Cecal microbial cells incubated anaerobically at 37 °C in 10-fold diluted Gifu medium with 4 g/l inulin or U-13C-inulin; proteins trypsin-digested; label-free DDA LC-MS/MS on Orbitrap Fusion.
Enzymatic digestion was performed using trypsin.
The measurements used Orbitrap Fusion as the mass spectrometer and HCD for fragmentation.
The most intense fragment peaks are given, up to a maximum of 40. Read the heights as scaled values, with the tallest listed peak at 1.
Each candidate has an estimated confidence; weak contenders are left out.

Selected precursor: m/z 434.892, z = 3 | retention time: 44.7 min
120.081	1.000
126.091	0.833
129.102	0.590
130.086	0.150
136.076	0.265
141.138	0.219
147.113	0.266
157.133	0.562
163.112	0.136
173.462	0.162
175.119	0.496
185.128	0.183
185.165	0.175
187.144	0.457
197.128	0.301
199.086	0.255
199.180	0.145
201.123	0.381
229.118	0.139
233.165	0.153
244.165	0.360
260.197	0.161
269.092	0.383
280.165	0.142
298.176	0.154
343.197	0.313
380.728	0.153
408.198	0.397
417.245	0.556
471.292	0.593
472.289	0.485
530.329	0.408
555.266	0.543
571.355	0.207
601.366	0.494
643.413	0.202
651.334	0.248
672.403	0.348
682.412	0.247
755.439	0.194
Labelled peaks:
175.119  y1 +R
417.245  y3 +LE
530.329  y4 +L
601.366  y5 +A
408.198  b4
555.266  b5 +F
120.081  F immonium
Leading candidate: HGVNFM[+15.9949]ALLER
Match probability: 99%
Modifications: oxidation on M6 | Intensity explained: 29% | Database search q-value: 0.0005 | Measured neutral mass: 1301.654 Da | Order not shown by the fragments: H1-N4, L9-E10